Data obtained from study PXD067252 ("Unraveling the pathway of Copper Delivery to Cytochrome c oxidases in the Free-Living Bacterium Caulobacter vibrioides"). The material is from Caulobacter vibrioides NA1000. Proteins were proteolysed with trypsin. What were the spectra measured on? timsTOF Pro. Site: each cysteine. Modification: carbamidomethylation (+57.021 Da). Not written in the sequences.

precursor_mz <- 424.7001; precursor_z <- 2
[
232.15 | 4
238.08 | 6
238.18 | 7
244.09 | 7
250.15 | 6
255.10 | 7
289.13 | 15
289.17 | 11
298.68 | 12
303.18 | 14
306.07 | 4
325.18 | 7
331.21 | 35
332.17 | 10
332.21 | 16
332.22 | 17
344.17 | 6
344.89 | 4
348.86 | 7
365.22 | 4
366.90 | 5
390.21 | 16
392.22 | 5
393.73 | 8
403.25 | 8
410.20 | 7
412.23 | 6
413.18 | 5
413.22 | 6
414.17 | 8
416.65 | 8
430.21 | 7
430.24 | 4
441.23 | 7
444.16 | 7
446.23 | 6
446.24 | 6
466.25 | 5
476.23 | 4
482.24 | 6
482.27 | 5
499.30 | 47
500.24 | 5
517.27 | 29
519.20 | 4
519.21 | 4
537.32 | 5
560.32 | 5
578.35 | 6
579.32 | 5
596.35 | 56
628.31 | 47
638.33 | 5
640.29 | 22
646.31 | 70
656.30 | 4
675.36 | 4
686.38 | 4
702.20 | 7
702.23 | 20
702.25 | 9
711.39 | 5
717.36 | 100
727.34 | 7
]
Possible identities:
  MAEADGVR (99%)
Mods: none; Monoisotopic mass: 847.3858 Da; Precursor error: -0.2 ppm; Share of listed intensity explained: 36%; Bond coverage: 4 of 7; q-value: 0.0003; Source protein: Tryptophan halogenase (CCNA_01054, A0A0H3C8I7); Position in protein: 167-174; Measured neutral mass: 847.386 Da
Interpreted peaks: internal-ADG at 244.09, y3 at 331.21, y5-NH3 at 500.24, y5 at 517.27, y6-H2O at 628.31, y6 at 646.31, y7 at 717.36